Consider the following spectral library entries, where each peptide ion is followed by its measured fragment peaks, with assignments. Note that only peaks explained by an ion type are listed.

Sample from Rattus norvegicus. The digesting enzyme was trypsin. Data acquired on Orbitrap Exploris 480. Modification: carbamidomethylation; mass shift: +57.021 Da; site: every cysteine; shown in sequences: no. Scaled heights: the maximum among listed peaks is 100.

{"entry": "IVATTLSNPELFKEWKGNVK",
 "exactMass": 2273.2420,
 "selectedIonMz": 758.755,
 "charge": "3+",
 "ms2": [[120.081, 35, "Imm-F"], [129.102, 48, "y1-H2O"], [147.113, 13, "y1"], [185.165, 100, "a2"], [213.160, 53, "b2"], [246.181, 5, "y2"], [256.129, 31, "int. ATT-H2O"], [274.140, 4, "int. ATT"], [284.197, 9, "b3"], [340.186, 5, "int. PEL"], [367.235, 4, "b4-H2O"], [417.245, 15, "y4"], [545.341, 7, "y5"], [731.422, 11, "y6"], [860.460, 8, "y7"], [937.006, 4, "y16-NH3²⁺"], [988.555, 12, "y8"], [1135.624, 12, "y9"], [1248.706, 7, "y10"], [1377.745, 5, "y11"], [1474.802, 54, "y12"], [1675.880, 20, "y14"], [1788.958, 15, "y15"], [1890.017, 10, "y16"], [1991.048, 10, "y17"], [2062.102, 17, "y18"]]}
Certainty: 99%

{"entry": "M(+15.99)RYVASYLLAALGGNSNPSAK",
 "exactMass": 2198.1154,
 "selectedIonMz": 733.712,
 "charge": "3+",
 "ms2": [[129.102, 22, "y1-H2O"], [136.076, 30, "Imm-Y"], [147.113, 14, "y1"], [157.097, 4, "int. PS-CO"], [157.134, 8, "int. LA-CO"], [159.077, 4, "int. AS"], [185.092, 6, "int. PS"], [185.129, 8, "int. LA"], [199.180, 4, "int. LL-CO"], [202.082, 4, "int. NS"], [218.150, 5, "y2"], [227.175, 4, "int. LL"], [256.129, 4, "int. PSA"], [256.166, 3, "int. LAA"], [305.182, 5, "y3"], [402.235, 40, "y4"], [435.201, 16, "b7-H2O²⁺"], [461.273, 3, "int. YLLA"], [516.279, 6, "y5"], [603.310, 5, "y6"], [637.315, 4, "b5"], [717.358, 8, "y7"], [724.344, 11, "b6"], [774.375, 24, "y8"], [831.395, 78, "y9"], [859.411, 4, "a7"], [887.408, 67, "b7"], [936.496, 5, "b8-CH4SO"], [944.481, 21, "y10"], [972.498, 11, "a8"], [1000.492, 100, "b8"], [1015.517, 15, "y11"], [1086.557, 11, "y12"], [1113.576, 30, "b9"], [1156.618, 5, "a10"], [1184.612, 15, "b10"], [1255.650, 11, "b11"]]}
Certainty: 99%

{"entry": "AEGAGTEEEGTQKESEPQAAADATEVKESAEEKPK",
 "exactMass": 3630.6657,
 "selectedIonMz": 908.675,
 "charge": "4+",
 "ms2": [[129.066, 5, "int. GA"], [129.102, 56, "y1-H2O"], [147.113, 7, "y1"], [173.092, 66, "a2"], [187.071, 5, "int. EG"], [198.123, 5, "int. PQ-CO"], [201.087, 61, "b2"], [217.082, 6, "int. ES"], [226.118, 19, "int. PQ"], [244.166, 71, "y2"], [258.108, 64, "b3"], [287.134, 5, "int. GTQ"], [297.156, 14, "int. PQA"], [301.151, 17, "a4"], [329.145, 13, "b4"], [357.212, 6, "int. EVK"], [359.155, 5, "int. AGTE"], [368.192, 7, "int. PQAA"], [372.261, 10, "y3"], [416.175, 5, "int. EGTQ"], [469.203, 6, "b6-H2O"], [501.303, 8, "y4"], [554.258, 8, "int. PQAAAD"], [788.417, 13, "y7"], [917.458, 18, "y8"], [1045.553, 21, "y9"], [1144.616, 6, "y10"], [1164.052, 5, "y22-NH3²⁺"], [1374.719, 10, "y12"], [1445.757, 11, "y13"], [1560.776, 8, "y14"], [1615.666, 7, "b16-H2O"], [1631.812, 26, "y15"], [1702.850, 20, "y16"], [1773.885, 34, "y17"], [1901.958, 11, "y18"], [1998.999, 100, "y19"], [2344.115, 8, "y22"], [2472.213, 5, "y23"], [2758.339, 11, "y26"], [2887.381, 10, "y27"], [3016.427, 10, "y28"], [3127.433, 5, "y29-H2O"], [3145.468, 20, "y29"], [3246.504, 7, "y30"], [3303.538, 25, "y31"], [3374.596, 9, "y32"], [3413.591, 7, "y33-H2O"]]}
Certainty: 99%

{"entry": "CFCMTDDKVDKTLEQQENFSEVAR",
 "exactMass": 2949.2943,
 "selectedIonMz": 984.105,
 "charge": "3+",
 "ms2": [[120.081, 22, "Imm-F"], [133.043, 38, "a1"], [175.119, 37, "y1"], [246.155, 10, "y2"], [280.112, 100, "a2"], [308.107, 40, "b2"], [345.224, 10, "y3"], [468.137, 67, "b3"], [561.299, 15, "y5"], [599.176, 9, "b4"], [708.367, 22, "y6"], [822.411, 32, "y7"], [951.446, 37, "y8"], [1079.511, 41, "y9"], [1207.575, 46, "y10"], [1336.612, 39, "y11"], [1449.702, 14, "y12"], [1550.739, 23, "y13"], [1678.836, 13, "y14"], [1793.870, 13, "y15"], [2021.029, 12, "y17"], [2136.064, 12, "y18"], [2352.133, 27, "y20"], [2483.156, 19, "y21"], [2626.195, 12, "y22-NH3"], [2643.201, 29, "y22"]]}
Certainty: 99%

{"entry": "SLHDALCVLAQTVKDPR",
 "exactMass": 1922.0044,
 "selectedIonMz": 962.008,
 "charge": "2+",
 "ms2": [[175.119, 11, "y1"], [201.123, 5, "b2"], [272.172, 100, "y2"], [338.183, 8, "b3"], [437.213, 3, "int. LHDA"], [453.210, 9, "b4"], [524.245, 11, "b5"], [637.330, 10, "b6"], [797.359, 8, "b7"], [843.468, 4, "y7"], [861.953, 4, "y15²⁺"], [862.455, 6, "y15²⁺ iso1"], [896.426, 6, "b8"], [914.504, 9, "y8"], [1009.507, 7, "b9"], [1027.593, 6, "y9"], [1080.546, 4, "b10"], [1126.663, 6, "y10"], [1208.608, 4, "b11"], [1286.688, 11, "y11"], [1399.773, 6, "y12"], [1470.816, 7, "y13"], [1585.847, 6, "y14"], [1651.849, 20, "b15"]]}
Certainty: 99%